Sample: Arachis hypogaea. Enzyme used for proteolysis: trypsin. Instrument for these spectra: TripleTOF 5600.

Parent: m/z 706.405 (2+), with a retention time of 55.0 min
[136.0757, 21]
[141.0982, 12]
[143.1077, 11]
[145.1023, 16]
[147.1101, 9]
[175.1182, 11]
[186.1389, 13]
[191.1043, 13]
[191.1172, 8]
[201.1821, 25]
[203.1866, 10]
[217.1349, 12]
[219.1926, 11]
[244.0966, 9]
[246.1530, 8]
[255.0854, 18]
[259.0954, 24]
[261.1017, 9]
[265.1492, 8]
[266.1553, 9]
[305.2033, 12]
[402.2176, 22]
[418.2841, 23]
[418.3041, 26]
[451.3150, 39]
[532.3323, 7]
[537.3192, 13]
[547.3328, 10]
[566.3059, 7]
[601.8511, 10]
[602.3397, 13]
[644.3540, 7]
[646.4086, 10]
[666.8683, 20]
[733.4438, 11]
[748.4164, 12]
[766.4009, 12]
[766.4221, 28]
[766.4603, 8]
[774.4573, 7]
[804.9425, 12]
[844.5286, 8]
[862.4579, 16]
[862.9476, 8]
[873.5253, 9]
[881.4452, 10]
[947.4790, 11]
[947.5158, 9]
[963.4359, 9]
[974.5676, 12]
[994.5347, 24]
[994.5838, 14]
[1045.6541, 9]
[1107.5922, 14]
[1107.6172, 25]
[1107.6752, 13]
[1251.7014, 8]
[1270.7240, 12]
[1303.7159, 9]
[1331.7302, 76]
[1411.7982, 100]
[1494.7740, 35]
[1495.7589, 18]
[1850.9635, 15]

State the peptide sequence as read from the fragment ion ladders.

The precursor appears at m/z 706.405 with charge 2+; its neutral mass is 1410.795 Da.

Stepping through the y ions from the C-terminus, beginning from water plus a proton (19.018):
y1 175.1182: +156.1004 = R
y? 566.3059: +391.1877 = a gap, not read here
y? 766.4221: +200.1162 = a gap that fits L/I + S, or T + V (order open)
y? 881.4452: +115.0231 = D
y? 994.5347: +113.0895 = L/I
Subtracting the last y ion from MH+: 417.27 = L/I with the terminal +304.21

b fragments, read from the N-terminus, starting with one proton (1.007):
b1 418.3041: +417.2968 = L/I with the terminal +304.21
b3 646.4086: +228.1045 = a gap that fits D + L/I, or E + V, or M + P, or N + N (order open)
b4 733.4438: +87.0352 = S

Given the precursor mass, the b ion at 733.4438 and the y ion at 566.3059 break bonds that are 113.06 apart: L/I

The steps fix [iTRAQ8plex]-LLDSL{391.1877}R, where a mass stands for residues that they leave open. Each L may be isoleucine.

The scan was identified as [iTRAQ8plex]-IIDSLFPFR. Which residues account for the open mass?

The gap of 391.1877 is FPF, calculated 391.190.
Its calculated mass is 1410.818 Da, and the precursor gives 1410.795.

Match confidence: secure
Peak annotations: {"y1": 175.1182, "y4": 566.3059, "y6": 766.4221, "y7": 881.4452, "y8": 994.5347, "b1": 418.3041, "b3": 646.4086, "b4": 733.4438, "y3-NH3": 402.2176, "y6-H2O": 748.4164}